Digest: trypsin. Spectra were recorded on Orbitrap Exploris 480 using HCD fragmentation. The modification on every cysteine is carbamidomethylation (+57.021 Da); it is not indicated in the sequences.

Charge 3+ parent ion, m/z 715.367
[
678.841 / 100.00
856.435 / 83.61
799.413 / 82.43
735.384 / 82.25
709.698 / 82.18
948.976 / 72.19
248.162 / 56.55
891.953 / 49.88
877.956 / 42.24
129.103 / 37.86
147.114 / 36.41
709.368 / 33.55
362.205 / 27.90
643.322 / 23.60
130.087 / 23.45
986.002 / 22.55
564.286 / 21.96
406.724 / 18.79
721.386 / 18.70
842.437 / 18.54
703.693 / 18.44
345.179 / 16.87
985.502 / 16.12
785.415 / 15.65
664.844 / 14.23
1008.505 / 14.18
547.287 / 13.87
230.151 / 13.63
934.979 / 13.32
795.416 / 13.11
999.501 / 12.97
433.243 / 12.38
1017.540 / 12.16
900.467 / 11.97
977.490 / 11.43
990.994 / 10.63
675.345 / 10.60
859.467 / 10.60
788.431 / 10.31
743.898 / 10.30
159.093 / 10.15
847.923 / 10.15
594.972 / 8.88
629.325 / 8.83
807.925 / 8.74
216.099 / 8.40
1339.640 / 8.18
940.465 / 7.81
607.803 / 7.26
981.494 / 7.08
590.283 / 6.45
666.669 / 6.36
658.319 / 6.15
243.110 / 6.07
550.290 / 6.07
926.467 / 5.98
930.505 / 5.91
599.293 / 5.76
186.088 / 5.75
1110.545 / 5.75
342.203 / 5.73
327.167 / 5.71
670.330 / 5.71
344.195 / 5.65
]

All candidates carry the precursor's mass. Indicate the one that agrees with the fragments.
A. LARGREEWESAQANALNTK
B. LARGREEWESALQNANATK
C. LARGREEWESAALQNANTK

LARGREEWESAALQNANTK, listed as C. Matching the b and y ions to the spectrum gives 14 for A, 14 for B and 22 for C.

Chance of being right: 99%
Annotated peaks: 147.114 [y1+], 248.162 [y2+], 362.205 [y3+], 433.243 [y4+], 547.287 [y5+], 675.345 [y6+], 788.431 [y7+], 859.467 [y8+], 930.505 [y9+], 1017.540 [y10+], 342.203 [b6++], 406.724 [b7++], 564.286 [b9++], 607.803 [b10++], 643.322 [b11++], 678.841 [b12++], 735.384 [b13++], 799.413 [b14++], 856.435 [b15++], 891.953 [b16++], 948.976 [b17++], 999.501 [b18++], 129.103 [y1-H2O+], 130.087 [y1-NH3+], 230.151 [y2-H2O+], 344.195 [y3-H2O+], 345.179 [y3-NH3+], 658.319 [y6-NH3+], 842.437 [y8-NH3+], 795.416 [b7-NH3+], 981.494 [b8-NH3+], 1110.545 [b9-NH3+], 599.293 [b10-NH3++], 1339.640 [b12-NH3+], 670.330 [b12-NH3++], 847.923 [b15-NH3++], 940.465 [b17-NH3++], 990.994 [b18-NH3++], 709.368 [p-H2O+++], 709.698 [p-NH3+++], 186.088 [NA internal], 216.099 [NT internal], 243.110 [QN internal], 159.093 [immonium W]